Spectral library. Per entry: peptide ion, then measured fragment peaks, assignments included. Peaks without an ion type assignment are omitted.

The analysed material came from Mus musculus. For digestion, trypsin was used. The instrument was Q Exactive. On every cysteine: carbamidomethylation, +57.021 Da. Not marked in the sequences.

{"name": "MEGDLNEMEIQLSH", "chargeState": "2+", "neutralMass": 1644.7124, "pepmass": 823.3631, "masses": [156.077,183.113,200.139,201.123,215.139,225.098,225.123,226.082,228.134,233.095,242.149,243.109,243.134,244.093,261.090,284.087,286.140,302.097,311.171,318.111,329.182,356.192,357.177,375.132,415.129,433.138,466.240,467.223,484.251,502.235,504.175,597.335,643.240,660.265,708.366,726.377,772.279,857.417,968.452,986.459,1083.479,1100.502,1213.589,1214.593,1385.635,1386.639], "heights": [73,11,52,5,21,32,7,6,37,72,19,95,8,22,100,18,7,28,24,21,11,41,6,10,7,59,26,42,40,10,11,39,21,11,10,44,11,79,11,42,10,69,9,9,28,29], "ion": ["y1","internal LS-H2O","internal LN-CO","internal LS","internal EI-CO","y2-H2O","internal EI-H2O","internal NE-H2O","internal LN","a2","internal IQ","y2","internal EI","internal NE","b2","internal EGD-H2O","internal GDL","internal EGD","internal QLS-H2O","b3","internal QLS","y3","internal LNE","internal NEM","b4-H2O","b4","y4-H2O","y4-NH3","y4","internal MEIQ","internal NEME","y5","b6-NH3","b6","y6-H2O","y6","b7-NH3","y7","y8-H2O","y8","y9-NH3","y9","y10","y10 iso1","y12","y12 iso1"]}
Conf.: 0.99

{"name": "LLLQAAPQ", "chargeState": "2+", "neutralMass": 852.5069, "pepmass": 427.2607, "masses": [130.050,147.076,199.181,227.102,227.175,242.150,244.129,315.166,355.234,384.225], "heights": [7,15,25,9,26,13,100,8,11,8], "ion": ["y1-NH3","y1","a2","y2-NH3","b2","internal LQ","y2","y3","internal LLQ","internal LQAA"]}
Conf.: 0.98